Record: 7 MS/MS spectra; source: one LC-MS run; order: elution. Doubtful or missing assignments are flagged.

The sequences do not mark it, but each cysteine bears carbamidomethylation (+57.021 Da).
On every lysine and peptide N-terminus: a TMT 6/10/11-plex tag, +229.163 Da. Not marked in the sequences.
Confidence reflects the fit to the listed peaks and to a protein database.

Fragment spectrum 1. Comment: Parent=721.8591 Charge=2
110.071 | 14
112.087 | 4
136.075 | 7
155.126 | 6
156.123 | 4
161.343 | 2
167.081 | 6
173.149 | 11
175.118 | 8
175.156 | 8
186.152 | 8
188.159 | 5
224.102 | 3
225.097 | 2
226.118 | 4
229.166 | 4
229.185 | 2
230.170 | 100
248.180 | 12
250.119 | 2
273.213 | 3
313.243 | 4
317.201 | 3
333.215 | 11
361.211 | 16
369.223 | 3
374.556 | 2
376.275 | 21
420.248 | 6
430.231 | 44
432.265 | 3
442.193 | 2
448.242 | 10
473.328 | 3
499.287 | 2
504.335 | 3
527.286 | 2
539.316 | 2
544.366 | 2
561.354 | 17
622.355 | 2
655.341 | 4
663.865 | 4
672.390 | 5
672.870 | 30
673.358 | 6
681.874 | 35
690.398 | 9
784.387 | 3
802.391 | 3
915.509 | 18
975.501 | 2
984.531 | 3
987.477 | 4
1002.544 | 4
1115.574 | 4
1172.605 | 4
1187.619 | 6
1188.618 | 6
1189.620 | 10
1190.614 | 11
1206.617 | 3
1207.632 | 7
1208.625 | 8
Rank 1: MS[+79.9663]PQEGQK, 99%
Source protein: E3 ubiquitin-protein ligase TRIM22 (TRIM22, Q8IYM9); Species: Homo sapiens
Annotated peaks:
110.071 | 14 <?>
112.087 | 4 <?>
136.075 | 7 <?>
155.126 | 6 <?>
156.123 | 4 <?>
161.343 | 2 <?>
167.081 | 6 <?>
173.149 | 11 <?>
175.118 | 8 <?>
175.156 | 8 <?>
186.152 | 8 <?>
188.159 | 5 <?>
224.102 | 3 <?>
225.097 | 2 <?>
226.118 | 4 <?>
229.166 | 4 <?>
229.185 | 2 <?>
230.170 | 100 <intact tag>
248.180 | 12 <?>
250.119 | 2 <?>
273.213 | 3 <?>
313.243 | 4 <?>
317.201 | 3 <?>
333.215 | 11 <a1+>
361.211 | 16 <b1+>
369.223 | 3 <?>
374.556 | 2 <?>
376.275 | 21 <y1+>
420.248 | 6 <?>
430.231 | 44 <b2-H3PO4+>
432.265 | 3 <?>
442.193 | 2 <?>
448.242 | 10 <?>
473.328 | 3 <?>
499.287 | 2 <?>
504.335 | 3 <y2+>
527.286 | 2 <b3-H3PO4+>
539.316 | 2 <?>
544.366 | 2 <?>
561.354 | 17 <y3+>
622.355 | 2 <?>
655.341 | 4 <b4-H3PO4+>
663.865 | 4 <?>
672.390 | 5 <y4-H2O+>
672.870 | 30 <prec-H3PO4++>
673.358 | 6 <?>
681.874 | 35 <?>
690.398 | 9 <y4+>
784.387 | 3 <b5-H3PO4+>
802.391 | 3 <?>
915.509 | 18 <y6+>
975.501 | 2 <?>
984.531 | 3 <y7-H3PO4+>
987.477 | 4 <?>
1002.544 | 4 <?>
1115.574 | 4 <?>
1172.605 | 4 <?>
1187.619 | 6 <?>
1188.618 | 6 <?>
1189.620 | 10 <?>
1190.614 | 11 <?>
1206.617 | 3 <?>
1207.632 | 7 <?>
1208.625 | 8 <?>

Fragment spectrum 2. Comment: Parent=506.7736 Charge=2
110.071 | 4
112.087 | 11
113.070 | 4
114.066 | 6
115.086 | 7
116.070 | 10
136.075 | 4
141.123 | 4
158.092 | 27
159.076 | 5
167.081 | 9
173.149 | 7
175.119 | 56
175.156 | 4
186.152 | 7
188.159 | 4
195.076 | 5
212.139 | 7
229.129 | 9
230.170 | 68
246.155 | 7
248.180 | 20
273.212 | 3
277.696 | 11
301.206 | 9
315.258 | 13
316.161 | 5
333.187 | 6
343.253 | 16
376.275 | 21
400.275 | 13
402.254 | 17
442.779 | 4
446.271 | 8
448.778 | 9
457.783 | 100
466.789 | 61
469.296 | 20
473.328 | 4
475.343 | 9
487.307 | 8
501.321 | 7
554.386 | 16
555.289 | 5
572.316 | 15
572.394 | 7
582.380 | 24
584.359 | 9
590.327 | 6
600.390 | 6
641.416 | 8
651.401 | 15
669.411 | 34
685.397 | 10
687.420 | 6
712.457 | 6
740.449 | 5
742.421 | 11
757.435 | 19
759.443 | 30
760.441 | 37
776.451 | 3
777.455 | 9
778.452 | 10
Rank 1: LGS[+79.9663]LSAR, 99%
Annotated peaks:
110.071 | 4 <?>
112.087 | 11 <Imm-R-NH3>
113.070 | 4 <?>
114.066 | 6 <?>
115.086 | 7 <?>
116.070 | 10 <?>
136.075 | 4 <?>
141.123 | 4 <?>
158.092 | 27 <y1-NH3+>
159.076 | 5 <?>
167.081 | 9 <?>
173.149 | 7 <?>
175.119 | 56 <y1+>
175.156 | 4 <?>
186.152 | 7 <?>
188.159 | 4 <?>
195.076 | 5 <?>
212.139 | 7 <?>
229.129 | 9 <y2-NH3+>
230.170 | 68 <intact tag>
246.155 | 7 <y2+>
248.180 | 20 <?>
273.212 | 3 <?>
277.696 | 11 <?>
301.206 | 9 <?>
315.258 | 13 <a1+>
316.161 | 5 <y3-NH3+>
333.187 | 6 <y3+>
343.253 | 16 <b1+>
376.275 | 21 <?>
400.275 | 13 <b2+>
402.254 | 17 <?>
442.779 | 4 <?>
446.271 | 8 <y4+>
448.778 | 9 <?>
457.783 | 100 <prec-H3PO4++>
466.789 | 61 <?>
469.296 | 20 <b3-H3PO4+>
473.328 | 4 <?>
475.343 | 9 <?>
487.307 | 8 <?>
501.321 | 7 <?>
554.386 | 16 <?>
555.289 | 5 <?>
572.316 | 15 <y6-H3PO4+>
572.394 | 7 <?>
582.380 | 24 <b4-H3PO4+>
584.359 | 9 <?>
590.327 | 6 <?>
600.390 | 6 <?>
641.416 | 8 <?>
651.401 | 15 <?>
669.411 | 34 <b5-H3PO4+>
685.397 | 10 <?>
687.420 | 6 <?>
712.457 | 6 <?>
740.449 | 5 <b6-H3PO4+>
742.421 | 11 <?>
757.435 | 19 <?>
759.443 | 30 <?>
760.441 | 37 <?>
776.451 | 3 <?>
777.455 | 9 <?>
778.452 | 10 <?>

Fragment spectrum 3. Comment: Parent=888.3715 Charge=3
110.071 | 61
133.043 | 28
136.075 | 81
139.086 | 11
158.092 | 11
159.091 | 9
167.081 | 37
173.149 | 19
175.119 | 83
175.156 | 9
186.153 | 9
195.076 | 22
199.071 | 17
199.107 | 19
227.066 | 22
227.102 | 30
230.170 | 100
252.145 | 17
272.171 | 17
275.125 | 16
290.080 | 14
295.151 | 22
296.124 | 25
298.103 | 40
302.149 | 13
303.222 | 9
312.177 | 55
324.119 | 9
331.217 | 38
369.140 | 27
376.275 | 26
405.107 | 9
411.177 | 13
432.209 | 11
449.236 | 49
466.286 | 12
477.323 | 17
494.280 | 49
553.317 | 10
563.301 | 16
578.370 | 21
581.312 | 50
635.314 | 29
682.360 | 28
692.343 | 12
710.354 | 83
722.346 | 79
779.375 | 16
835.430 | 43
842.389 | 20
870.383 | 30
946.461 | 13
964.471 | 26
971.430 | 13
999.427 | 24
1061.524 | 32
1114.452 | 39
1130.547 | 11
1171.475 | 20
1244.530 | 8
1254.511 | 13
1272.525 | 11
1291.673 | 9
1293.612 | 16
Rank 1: TYSECEDGTYS[+79.9663]PEISWHHR, 99%
Source protein: Phosphatidylserine synthase 1 (PTDSS1, P48651); Species: Homo sapiens
Annotated peaks:
110.071 | 61 <Imm-H>
133.043 | 28 <Imm-C(cam)>
136.075 | 81 <Imm-Y>
139.086 | 11 <?>
158.092 | 11 <y1-NH3+>
159.091 | 9 <Imm-W>
167.081 | 37 <?>
173.149 | 19 <?>
175.119 | 83 <y1+>
175.156 | 9 <?>
186.153 | 9 <?>
195.076 | 22 <?>
199.071 | 17 <?>
199.107 | 19 <int(PE-CO)>
227.066 | 22 <?>
227.102 | 30 <int(PE)>
230.170 | 100 <intact tag>
252.145 | 17 <?>
272.171 | 17 <?>
275.125 | 16 <int(HH)>
290.080 | 14 <int(EC)>
295.151 | 22 <y2-NH3+>
296.124 | 25 <?>
298.103 | 40 <?>
302.149 | 13 <?>
303.222 | 9 <a1+>
312.177 | 55 <y2+>
324.119 | 9 <?>
331.217 | 38 <b1+>
369.140 | 27 <?>
376.275 | 26 <?>
405.107 | 9 <int(CED)>
411.177 | 13 <int(SWH)>
432.209 | 11 <y3-NH3+>
449.236 | 49 <y3+>
466.286 | 12 <a2+>
477.323 | 17 <?>
494.280 | 49 <b2+>
553.317 | 10 <a3+>
563.301 | 16 <b3-H2O+>
578.370 | 21 <?>
581.312 | 50 <b3+>
635.314 | 29 <y4+>
682.360 | 28 <a4+>
692.343 | 12 <b4-H2O+>
710.354 | 83 <b4+>
722.346 | 79 <y5+>
779.375 | 16 <?>
835.430 | 43 <y6+>
842.389 | 20 <a5+>
870.383 | 30 <b5+>
946.461 | 13 <y7-H2O+>
964.471 | 26 <y7+>
971.430 | 13 <a6+>
999.427 | 24 <b6+>
1061.524 | 32 <y8+>
1114.452 | 39 <b7+>
1130.547 | 11 <y9-H3PO4+>
1171.475 | 20 <b8+>
1244.530 | 8 <a9+>
1254.511 | 13 <b9-H2O+>
1272.525 | 11 <b9+>
1291.673 | 9 <?>
1293.612 | 16 <y10-H3PO4+>

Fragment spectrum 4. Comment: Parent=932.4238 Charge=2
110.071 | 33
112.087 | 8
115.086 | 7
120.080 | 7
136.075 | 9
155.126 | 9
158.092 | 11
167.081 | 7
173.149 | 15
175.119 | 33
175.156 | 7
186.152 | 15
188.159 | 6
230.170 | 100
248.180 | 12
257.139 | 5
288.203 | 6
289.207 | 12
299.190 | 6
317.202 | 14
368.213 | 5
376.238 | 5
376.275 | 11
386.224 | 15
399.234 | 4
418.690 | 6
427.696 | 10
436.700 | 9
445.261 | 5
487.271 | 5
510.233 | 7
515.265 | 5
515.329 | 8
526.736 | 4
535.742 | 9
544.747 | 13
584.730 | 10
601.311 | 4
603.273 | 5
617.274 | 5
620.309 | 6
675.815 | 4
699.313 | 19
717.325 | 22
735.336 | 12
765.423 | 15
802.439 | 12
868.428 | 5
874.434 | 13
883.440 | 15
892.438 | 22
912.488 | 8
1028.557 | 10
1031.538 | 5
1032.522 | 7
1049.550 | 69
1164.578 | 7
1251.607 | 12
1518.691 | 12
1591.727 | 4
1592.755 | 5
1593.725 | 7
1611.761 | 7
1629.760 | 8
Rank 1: SS[+79.9663]ESDHFSYVQLR, 85%; S[+79.9663]SESDHFSYVQLR, 10%
Localization is not certain.
Source protein: Calmin (CLMN, Q96JQ2); Species: Homo sapiens
Annotated peaks, taking the likeliest candidate:
110.071 | 33 <Imm-H>
112.087 | 8 <Imm-R-NH3>
115.086 | 7 <?>
120.080 | 7 <Imm-F>
136.075 | 9 <Imm-Y>
155.126 | 9 <?>
158.092 | 11 <y1-NH3+>
167.081 | 7 <?>
173.149 | 15 <?>
175.119 | 33 <y1+>
175.156 | 7 <?>
186.152 | 15 <?>
188.159 | 6 <?>
230.170 | 100 <intact tag>
248.180 | 12 <?>
257.139 | 5 <?>
288.203 | 6 <y2+>
289.207 | 12 <a1+>
299.190 | 6 <?>
317.202 | 14 <b1+>
368.213 | 5 <?>
376.238 | 5 <?>
376.275 | 11 <?>
386.224 | 15 <b2-H3PO4+>
399.234 | 4 <y3-NH3+>
418.690 | 6 <?>
427.696 | 10 <b6-H3PO4++>
436.700 | 9 <?>
445.261 | 5 <?>
487.271 | 5 <?>
510.233 | 7 <?>
515.265 | 5 <b3-H3PO4+>
515.329 | 8 <y4+>
526.736 | 4 <?>
535.742 | 9 <?>
544.747 | 13 <b8-H3PO4++>
584.730 | 10 <b8-H2O++>
601.311 | 4 <?>
603.273 | 5 <?>
617.274 | 5 <?>
620.309 | 6 <?>
675.815 | 4 <b10-H3PO4++>
699.313 | 19 <?>
717.325 | 22 <b5-H3PO4+>
735.336 | 12 <?>
765.423 | 15 <y6+>
802.439 | 12 <?>
868.428 | 5 <?>
874.434 | 13 <?>
883.440 | 15 <prec-H3PO4++>
892.438 | 22 <?>
912.488 | 8 <y7+>
1028.557 | 10 <?>
1031.538 | 5 <y8-H2O+>
1032.522 | 7 <y8-NH3+>
1049.550 | 69 <y8+>
1164.578 | 7 <y9+>
1251.607 | 12 <y10+>
1518.691 | 12 <?>
1591.727 | 4 <?>
1592.755 | 5 <?>
1593.725 | 7 <?>
1611.761 | 7 <?>
1629.760 | 8 <?>

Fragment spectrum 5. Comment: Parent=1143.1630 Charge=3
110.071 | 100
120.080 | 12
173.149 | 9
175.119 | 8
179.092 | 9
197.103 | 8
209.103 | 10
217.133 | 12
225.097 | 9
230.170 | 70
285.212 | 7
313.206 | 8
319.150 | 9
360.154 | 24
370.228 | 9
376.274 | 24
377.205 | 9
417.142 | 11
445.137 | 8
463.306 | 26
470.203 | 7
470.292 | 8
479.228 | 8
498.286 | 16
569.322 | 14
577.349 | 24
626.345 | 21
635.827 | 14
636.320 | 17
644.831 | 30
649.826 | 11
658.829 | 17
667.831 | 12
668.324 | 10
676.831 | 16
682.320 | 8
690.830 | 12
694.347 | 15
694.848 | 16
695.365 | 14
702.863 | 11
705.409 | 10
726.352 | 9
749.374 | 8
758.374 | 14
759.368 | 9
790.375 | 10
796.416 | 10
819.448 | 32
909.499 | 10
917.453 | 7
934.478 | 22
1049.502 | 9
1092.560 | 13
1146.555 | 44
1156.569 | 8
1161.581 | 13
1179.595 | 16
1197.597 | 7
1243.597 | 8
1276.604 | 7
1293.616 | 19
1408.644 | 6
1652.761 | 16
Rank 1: M[+15.9949]GQAGS[+79.9663]TISNS[+79.9663]HAQPFDFPDDNQNSK, 30%; M[+15.9949]GQAGS[+79.9663]TIS[+79.9663]NSHAQPFDFPDDNQNSK, 30%; M[+15.9949]GQAGS[+79.9663]T[+79.9663]ISNSHAQPFDFPDDNQNSK, 20%; M[+15.9949]GQAGST[+79.9663]ISNS[+79.9663]HAQPFDFPDDNQNSK, 10%
Localization is not certain.
Source protein: Gap junction alpha-1 protein (GJA1, P17302); Species: Homo sapiens
Annotated peaks, taking the likeliest candidate:
110.071 | 100 <Imm-H>
120.080 | 12 <Imm-F>
173.149 | 9 <?>
175.119 | 8 <?>
179.092 | 9 <?>
197.103 | 8 <?>
209.103 | 10 <?>
217.133 | 12 <?>
225.097 | 9 <?>
230.170 | 70 <intact tag>
285.212 | 7 <?>
313.206 | 8 <?>
319.150 | 9 <?>
360.154 | 24 <int(PFD)>
370.228 | 9 <b2-CH4SO+>
376.274 | 24 <y1+>
377.205 | 9 <b1+>
417.142 | 11 <?>
445.137 | 8 <?>
463.306 | 26 <y2+>
470.203 | 7 <?>
470.292 | 8 <?>
479.228 | 8 <?>
498.286 | 16 <b3-CH4SO+>
569.322 | 14 <b4-CH4SO+>
577.349 | 24 <y3+>
626.345 | 21 <b5-CH4SO+>
635.827 | 14 <?>
636.320 | 17 <?>
644.831 | 30 <?>
649.826 | 11 <?>
658.829 | 17 <?>
667.831 | 12 <?>
668.324 | 10 <?>
676.831 | 16 <?>
682.320 | 8 <?>
690.830 | 12 <?>
694.347 | 15 <?>
694.848 | 16 <?>
695.365 | 14 <?>
702.863 | 11 <?>
705.409 | 10 <y4+>
726.352 | 9 <?>
749.374 | 8 <?>
758.374 | 14 <?>
759.368 | 9 <b6-H3PO4+>
790.375 | 10 <?>
796.416 | 10 <?>
819.448 | 32 <y5+>
909.499 | 10 <?>
917.453 | 7 <y6-NH3+>
934.478 | 22 <y6+>
1049.502 | 9 <y7+>
1092.560 | 13 <?>
1146.555 | 44 <y8+>
1156.569 | 8 <?>
1161.581 | 13 <?>
1179.595 | 16 <?>
1197.597 | 7 <?>
1243.597 | 8 <?>
1276.604 | 7 <y9-NH3+>
1293.616 | 19 <y9+>
1408.644 | 6 <y10+>
1652.761 | 16 <y12+>

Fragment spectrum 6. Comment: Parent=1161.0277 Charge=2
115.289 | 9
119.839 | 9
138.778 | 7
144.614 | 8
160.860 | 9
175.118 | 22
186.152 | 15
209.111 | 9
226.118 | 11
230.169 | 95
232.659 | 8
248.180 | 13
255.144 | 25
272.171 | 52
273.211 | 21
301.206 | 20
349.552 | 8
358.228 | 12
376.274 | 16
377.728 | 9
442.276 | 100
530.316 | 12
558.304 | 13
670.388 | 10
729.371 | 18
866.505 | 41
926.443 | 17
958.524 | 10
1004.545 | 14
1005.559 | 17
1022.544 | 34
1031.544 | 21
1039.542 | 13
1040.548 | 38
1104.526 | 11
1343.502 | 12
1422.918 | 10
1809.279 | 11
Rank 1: AGM[+15.9949]S[+79.9663]SNQSISS[+79.9663]PVLDAVPR, 40%; AGM[+15.9949]SS[+79.9663]NQSISS[+79.9663]PVLDAVPR, 30%; AGM[+15.9949]SSNQS[+79.9663]ISS[+79.9663]PVLDAVPR, 5%; something else, 25%
Localization is not certain.
Annotated peaks, taking the likeliest candidate:
115.289 | 9 <?>
119.839 | 9 <?>
138.778 | 7 <?>
144.614 | 8 <?>
160.860 | 9 <?>
175.118 | 22 <y1+>
186.152 | 15 <?>
209.111 | 9 <?>
226.118 | 11 <?>
230.169 | 95 <intact tag>
232.659 | 8 <?>
248.180 | 13 <?>
255.144 | 25 <y2-NH3+>
272.171 | 52 <y2+>
273.211 | 21 <a1+>
301.206 | 20 <b1+>
349.552 | 8 <?>
358.228 | 12 <b2+>
376.274 | 16 <?>
377.728 | 9 <?>
442.276 | 100 <y4+>
530.316 | 12 <?>
558.304 | 13 <?>
670.388 | 10 <y6+>
729.371 | 18 <?>
866.505 | 41 <y8+>
926.443 | 17 <?>
958.524 | 10 <?>
1004.545 | 14 <?>
1005.559 | 17 <?>
1022.544 | 34 <?>
1031.544 | 21 <?>
1039.542 | 13 <?>
1040.548 | 38 <?>
1104.526 | 11 <?>
1343.502 | 12 <?>
1422.918 | 10 <?>
1809.279 | 11 <?>

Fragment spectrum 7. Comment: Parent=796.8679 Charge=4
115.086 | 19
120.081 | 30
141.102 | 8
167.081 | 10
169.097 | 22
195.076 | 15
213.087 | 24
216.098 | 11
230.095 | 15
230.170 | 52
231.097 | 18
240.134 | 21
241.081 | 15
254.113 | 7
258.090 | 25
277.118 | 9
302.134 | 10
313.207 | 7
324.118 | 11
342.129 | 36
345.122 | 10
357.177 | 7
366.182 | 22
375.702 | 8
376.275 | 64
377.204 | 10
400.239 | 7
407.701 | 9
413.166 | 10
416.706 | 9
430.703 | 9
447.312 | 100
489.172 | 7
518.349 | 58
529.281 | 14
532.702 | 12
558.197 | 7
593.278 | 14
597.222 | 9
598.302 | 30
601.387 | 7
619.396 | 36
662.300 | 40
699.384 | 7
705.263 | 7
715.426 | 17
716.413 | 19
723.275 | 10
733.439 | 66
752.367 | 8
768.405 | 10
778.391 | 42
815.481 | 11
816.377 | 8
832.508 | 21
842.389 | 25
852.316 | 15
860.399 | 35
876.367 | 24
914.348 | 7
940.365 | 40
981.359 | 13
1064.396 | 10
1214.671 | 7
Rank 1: M[+15.9949]SES[+79.9663]PTPCSGSSFEETEALVNTAAK, 85%; something else, 15%
Source protein: Transforming acidic coiled-coil-containing protein 2 (TACC2, O95359); Species: Homo sapiens
Annotated peaks:
115.086 | 19 <?>
120.081 | 30 <Imm-F>
141.102 | 8 <?>
167.081 | 10 <?>
169.097 | 22 <?>
195.076 | 15 <?>
213.087 | 24 <int(ET-H2O)>
216.098 | 11 <int(NT)>
230.095 | 15 <int(PC-CO)>
230.170 | 52 <intact tag>
231.097 | 18 <int(ET)>
240.134 | 21 <?>
241.081 | 15 <?>
254.113 | 7 <?>
258.090 | 25 <int(PC)>
277.118 | 9 <int(FE)>
302.134 | 10 <int(TEA)>
313.207 | 7 <?>
324.118 | 11 <?>
342.129 | 36 <?>
345.122 | 10 <int(PCS)>
357.177 | 7 <?>
366.182 | 22 <?>
375.702 | 8 <?>
376.275 | 64 <y1+>
377.204 | 10 <b1+>
400.239 | 7 <b2-CH4SO+>
407.701 | 9 <?>
413.166 | 10 <?>
416.706 | 9 <?>
430.703 | 9 <?>
447.312 | 100 <y2+>
489.172 | 7 <int(PCSGS)>
518.349 | 58 <y3+>
529.281 | 14 <b3-CH4SO+>
532.702 | 12 <?>
558.197 | 7 <?>
593.278 | 14 <b3+>
597.222 | 9 <?>
598.302 | 30 <?>
601.387 | 7 <y4-H2O+>
619.396 | 36 <y4+>
662.300 | 40 <b4-H3PO4+>
699.384 | 7 <?>
705.263 | 7 <?>
715.426 | 17 <y5-H2O+>
716.413 | 19 <y5-NH3+>
723.275 | 10 <?>
733.439 | 66 <y5+>
752.367 | 8 <?>
768.405 | 10 <?>
778.391 | 42 <?>
815.481 | 11 <y6-NH3+>
816.377 | 8 <?>
832.508 | 21 <y6+>
842.389 | 25 <?>
852.316 | 15 <?>
860.399 | 35 <b6-H3PO4+>
876.367 | 24 <?>
914.348 | 7 <?>
940.365 | 40 <b6-H2O+>
981.359 | 13 <?>
1064.396 | 10 <?>
1214.671 | 7 <?>

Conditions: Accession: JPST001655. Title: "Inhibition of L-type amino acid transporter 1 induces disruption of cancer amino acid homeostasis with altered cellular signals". The sample comes from Homo sapiens. Tryptic phosphopeptides enriched by Fe(III)-IMAC, TMT 10-plex labeled, mixed, high pH C18 fractionated; nano LC-MS/MS on Q Exactive, MS2-based TMT quantitation. The peptides result from digestion with trypsin. Recorded on Q Exactive.